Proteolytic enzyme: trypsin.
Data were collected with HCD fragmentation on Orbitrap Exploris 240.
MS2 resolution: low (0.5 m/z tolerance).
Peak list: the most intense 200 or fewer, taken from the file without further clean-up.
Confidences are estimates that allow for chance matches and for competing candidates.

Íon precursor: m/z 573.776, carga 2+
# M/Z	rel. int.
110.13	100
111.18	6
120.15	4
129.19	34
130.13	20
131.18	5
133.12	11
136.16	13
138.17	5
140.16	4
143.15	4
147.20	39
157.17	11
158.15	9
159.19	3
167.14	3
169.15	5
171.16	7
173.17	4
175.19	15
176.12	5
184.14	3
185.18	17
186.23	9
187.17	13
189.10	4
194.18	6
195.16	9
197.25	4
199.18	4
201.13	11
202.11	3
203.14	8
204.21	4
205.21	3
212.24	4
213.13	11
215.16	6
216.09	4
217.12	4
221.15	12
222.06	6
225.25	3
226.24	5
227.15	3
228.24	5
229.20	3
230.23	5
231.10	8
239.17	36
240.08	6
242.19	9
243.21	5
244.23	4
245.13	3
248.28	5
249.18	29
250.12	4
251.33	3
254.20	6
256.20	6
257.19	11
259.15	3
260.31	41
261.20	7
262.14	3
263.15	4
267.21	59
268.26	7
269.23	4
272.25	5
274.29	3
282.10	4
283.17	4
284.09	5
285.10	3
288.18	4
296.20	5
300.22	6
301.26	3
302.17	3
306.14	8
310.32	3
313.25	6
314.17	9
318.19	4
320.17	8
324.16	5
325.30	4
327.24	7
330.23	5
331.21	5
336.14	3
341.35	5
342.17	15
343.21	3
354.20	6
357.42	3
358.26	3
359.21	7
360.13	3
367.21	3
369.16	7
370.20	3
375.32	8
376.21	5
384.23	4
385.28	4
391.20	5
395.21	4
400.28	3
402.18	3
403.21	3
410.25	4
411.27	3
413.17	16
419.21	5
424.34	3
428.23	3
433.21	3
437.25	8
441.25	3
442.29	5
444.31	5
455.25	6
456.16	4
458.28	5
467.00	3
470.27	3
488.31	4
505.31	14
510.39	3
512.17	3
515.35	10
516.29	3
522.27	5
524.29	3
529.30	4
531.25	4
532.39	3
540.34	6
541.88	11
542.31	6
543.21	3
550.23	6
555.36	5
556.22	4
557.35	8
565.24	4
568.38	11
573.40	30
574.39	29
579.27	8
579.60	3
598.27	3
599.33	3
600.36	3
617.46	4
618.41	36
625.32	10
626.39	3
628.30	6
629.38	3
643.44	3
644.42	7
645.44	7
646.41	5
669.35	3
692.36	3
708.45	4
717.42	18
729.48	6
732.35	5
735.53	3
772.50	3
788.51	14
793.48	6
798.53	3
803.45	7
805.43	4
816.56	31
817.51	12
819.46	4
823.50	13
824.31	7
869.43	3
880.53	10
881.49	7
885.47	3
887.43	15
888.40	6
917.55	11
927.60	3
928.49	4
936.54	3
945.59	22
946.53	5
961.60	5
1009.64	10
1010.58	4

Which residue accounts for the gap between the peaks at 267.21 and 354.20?
Between the peaks lies a gap of 86.99, matching serine (S), for which the residue mass is 87.03.

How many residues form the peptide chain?
Residues: 10.

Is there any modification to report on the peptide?
Affirmative: oxidation on M7.

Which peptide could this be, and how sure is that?
HESTLGM(ox)DLK 0.99

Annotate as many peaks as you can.
y1-H2O = 129.19 | y1 = 147.20 | a2 = 239.17 | y2-H2O = 242.19 | b2-H2O = 249.18 | y2 = 260.31 | b2 = 267.21 | b3 = 354.20 | y3 = 375.32 | b4-H2O = 437.25 | b4 = 455.25 | y4-NH3 or y9²⁺ = 505.31 | y4 = 522.27 | b5 = 568.38 | b6 = 625.32 | b6 13C = 626.39 | b7 = 772.50 | y8 = 880.53 | y8 13C = 881.49 | b8 = 887.43 | b8 13C = 888.40 | y9 = 1009.64 | y9 13C = 1010.58

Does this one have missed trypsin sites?
No.

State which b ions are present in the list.
b2, b3, b4, b5, b6, b7 and b8.